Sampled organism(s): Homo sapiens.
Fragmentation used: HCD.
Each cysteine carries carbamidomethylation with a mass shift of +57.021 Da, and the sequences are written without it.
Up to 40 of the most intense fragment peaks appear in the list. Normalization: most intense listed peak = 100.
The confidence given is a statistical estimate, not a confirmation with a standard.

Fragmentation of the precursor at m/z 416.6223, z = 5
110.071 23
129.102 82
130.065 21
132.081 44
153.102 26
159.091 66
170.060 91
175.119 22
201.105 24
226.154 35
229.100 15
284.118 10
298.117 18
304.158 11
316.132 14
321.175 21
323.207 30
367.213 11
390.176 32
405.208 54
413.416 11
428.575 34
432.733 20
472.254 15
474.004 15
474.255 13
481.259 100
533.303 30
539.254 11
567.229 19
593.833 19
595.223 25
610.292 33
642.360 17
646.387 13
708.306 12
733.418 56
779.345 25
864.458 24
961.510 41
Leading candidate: WSSNHLAPPKPMSLKTER (high, 99%)
Mods: none
Chemical formula: C92H147N27O26S
Theoretical neutral mass: 2078.0731 Da
Error: +1.0 ppm
Neutral mass: 2078.075 Da
Residues the ladder does not order: W1-A7, P9-K10
Explained peaks:
imm H 110.071
imm W 159.091
y1 175.119
int PM-CO 201.105
int PK 226.154
int PM 229.100
b5-NH3++ 298.117
y2 304.158
int PMS 316.132
y8+++ 321.175
int PPK 323.207
y6++ 367.213
b7-NH3++ 390.176
y3 405.208
y11+++ 428.575
y7++ 432.733
y8-H2O++ 472.254
y8++ 481.259
y4 533.303
y10++ 593.833
b5-NH3 595.223
y11++ 642.360
y5 646.387
b6-NH3 708.306
y6 733.418
b7-NH3 779.345
y7 864.458
y8 961.510